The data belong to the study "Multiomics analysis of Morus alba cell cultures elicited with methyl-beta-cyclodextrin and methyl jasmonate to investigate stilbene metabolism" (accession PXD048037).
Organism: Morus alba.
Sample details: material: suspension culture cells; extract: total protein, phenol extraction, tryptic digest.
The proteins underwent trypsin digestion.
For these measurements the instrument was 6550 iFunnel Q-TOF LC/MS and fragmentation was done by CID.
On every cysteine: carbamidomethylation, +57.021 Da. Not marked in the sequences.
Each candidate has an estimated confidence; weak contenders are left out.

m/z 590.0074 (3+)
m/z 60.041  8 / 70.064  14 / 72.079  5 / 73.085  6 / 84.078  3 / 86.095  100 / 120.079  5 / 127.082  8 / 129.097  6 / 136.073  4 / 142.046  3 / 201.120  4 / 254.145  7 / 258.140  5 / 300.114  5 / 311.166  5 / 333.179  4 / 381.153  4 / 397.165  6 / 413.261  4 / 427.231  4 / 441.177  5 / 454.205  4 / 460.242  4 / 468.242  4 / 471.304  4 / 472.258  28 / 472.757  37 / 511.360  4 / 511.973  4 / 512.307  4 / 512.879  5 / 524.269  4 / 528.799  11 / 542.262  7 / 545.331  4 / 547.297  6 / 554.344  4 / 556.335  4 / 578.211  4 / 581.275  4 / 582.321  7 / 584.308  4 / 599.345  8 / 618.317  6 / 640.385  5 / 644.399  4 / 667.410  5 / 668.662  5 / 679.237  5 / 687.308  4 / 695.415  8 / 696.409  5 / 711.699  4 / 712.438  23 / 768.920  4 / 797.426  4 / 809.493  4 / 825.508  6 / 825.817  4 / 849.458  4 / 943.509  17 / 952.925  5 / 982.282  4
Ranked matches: none found